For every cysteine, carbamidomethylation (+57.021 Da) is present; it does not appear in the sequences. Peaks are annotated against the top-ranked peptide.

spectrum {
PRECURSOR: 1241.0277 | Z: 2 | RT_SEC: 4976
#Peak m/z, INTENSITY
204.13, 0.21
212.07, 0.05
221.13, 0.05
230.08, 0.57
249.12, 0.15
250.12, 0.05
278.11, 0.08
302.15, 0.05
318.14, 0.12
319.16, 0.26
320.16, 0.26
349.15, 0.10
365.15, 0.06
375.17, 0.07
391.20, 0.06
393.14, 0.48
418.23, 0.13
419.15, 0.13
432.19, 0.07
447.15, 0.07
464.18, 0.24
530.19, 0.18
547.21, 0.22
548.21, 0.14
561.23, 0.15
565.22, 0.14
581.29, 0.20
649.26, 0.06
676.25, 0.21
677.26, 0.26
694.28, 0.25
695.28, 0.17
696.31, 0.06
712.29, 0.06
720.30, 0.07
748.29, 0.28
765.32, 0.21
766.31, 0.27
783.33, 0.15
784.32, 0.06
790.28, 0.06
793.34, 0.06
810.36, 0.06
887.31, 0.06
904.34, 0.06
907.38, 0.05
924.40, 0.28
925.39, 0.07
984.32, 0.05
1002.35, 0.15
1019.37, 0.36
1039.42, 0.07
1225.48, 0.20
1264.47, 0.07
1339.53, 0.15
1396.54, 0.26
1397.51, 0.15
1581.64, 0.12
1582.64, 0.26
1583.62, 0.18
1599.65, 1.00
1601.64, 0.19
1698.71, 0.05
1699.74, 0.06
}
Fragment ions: {"204.13": "y2+", "319.16": "y3+", "418.23": "y4+", "581.29": "y5+", "696.31": "y6+", "810.36": "y7+", "924.40": "y8+", "1039.42": "y9+", "1225.48": "y11+", "1339.53": "y12+", "1599.65": "y14+", "1698.71": "y15+", "230.08": "b2+", "393.14": "b3+", "464.18": "b4+", "565.22": "b5+", "712.29": "b6+", "783.33": "b7+", "793.34": "y7-NH3+", "907.38": "y8-NH3+", "1581.64": "y14-H2O+", "1582.64": "y14-NH3+", "212.07": "b2-H2O+", "447.15": "b4-NH3+", "547.21": "b5-H2O+", "548.21": "b5-NH3+", "694.28": "b6-H2O+", "695.28": "b6-NH3+", "765.32": "b7-H2O+", "766.31": "b7-NH3+", "365.15": "a3+", "221.13": "internal TF-CO", "249.12": "internal TF", "250.12": "internal NY-CO", "278.11": "internal NY", "302.15": "internal ATF-H2O", "320.16": "internal ATF", "391.20": "internal ATFA", "432.19": "internal PYNG", "561.23": "internal PYNGE", "676.25": "internal PYNGED"}
Peptide: DNYATFAVPYNGEDNNDYVDGK (very high, 99%)
Modifications: none
Theoretical neutral mass: 2480.0404 Da
Backbone bonds with an ion: 17 of 21
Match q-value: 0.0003
Residues whose order the peaks leave open: D1-N2, P9-Y10, G12-E13, G21-K22

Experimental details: Experimental condition: organism: human gut metagenome; material: feces. Enzyme used for proteolysis: trypsin. These spectra were measured on Q Exactive HF.